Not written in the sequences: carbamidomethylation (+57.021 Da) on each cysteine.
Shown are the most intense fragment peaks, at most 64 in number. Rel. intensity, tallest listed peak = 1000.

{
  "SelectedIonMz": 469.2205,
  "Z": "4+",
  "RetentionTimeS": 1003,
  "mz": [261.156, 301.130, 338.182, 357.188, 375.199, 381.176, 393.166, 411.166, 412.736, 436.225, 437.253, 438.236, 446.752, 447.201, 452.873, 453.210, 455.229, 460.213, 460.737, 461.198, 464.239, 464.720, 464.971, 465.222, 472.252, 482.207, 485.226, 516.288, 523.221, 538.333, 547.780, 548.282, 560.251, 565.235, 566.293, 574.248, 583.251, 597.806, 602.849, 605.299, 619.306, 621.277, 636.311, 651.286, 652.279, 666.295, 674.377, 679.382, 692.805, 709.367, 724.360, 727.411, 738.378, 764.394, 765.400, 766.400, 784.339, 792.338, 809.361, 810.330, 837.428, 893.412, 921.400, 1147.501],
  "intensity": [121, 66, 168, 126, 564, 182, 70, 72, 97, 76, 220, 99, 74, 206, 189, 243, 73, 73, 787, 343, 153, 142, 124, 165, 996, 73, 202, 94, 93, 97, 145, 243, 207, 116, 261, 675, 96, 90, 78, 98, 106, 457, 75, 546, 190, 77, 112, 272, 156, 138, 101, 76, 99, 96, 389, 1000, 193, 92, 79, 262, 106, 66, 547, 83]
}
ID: WRYDYHPEPGTPEAR
Conf.: 0.99
Theoretical neutral mass: 1872.8543 Da
Mass error: -0.8 ppm
Bonds covered: 7 of 14
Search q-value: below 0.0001
Neutral mass: 1872.853 Da
Residues the ladder does not order: W1-D4, P7-E8, P9-G10, E13-R15
Fragment matches: 375.199 -> y(3)+, 472.252 -> y(4)+, 621.277 -> b(4)+, 784.339 -> b(5)+, 921.400 -> b(6)+, 461.198 -> b(6)++, 1147.501 -> b(8)+, 574.248 -> b(8)++, 651.286 -> b(10)++, 357.188 -> y(3)-H2O+, 455.229 -> y(4)-NH3+, 709.367 -> y(7)-H2O+, 692.805 -> b(11)-H2O++, 464.720 -> precursor-H2O++++, 381.176 -> int(PEPG), 464.971 -> precursor-H2O++++ M+1, 465.222 -> precursor-H2O++++ M+2

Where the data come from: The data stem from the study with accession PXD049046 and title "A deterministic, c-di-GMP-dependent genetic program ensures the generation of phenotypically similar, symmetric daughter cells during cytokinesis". Material from Myxococcus xanthus was analysed. Sample conditions: material: cells; treatment: biotin 100 µM and cephalexin 35 µg/ml; time: 4 h; medium: 1% CTT liquid medium; extract: streptavidin enrichment of biotinylated proteins, on-bead tryptic digest. Cleavage enzyme: trypsin. Acquisition: HCD on Orbitrap Exploris 480.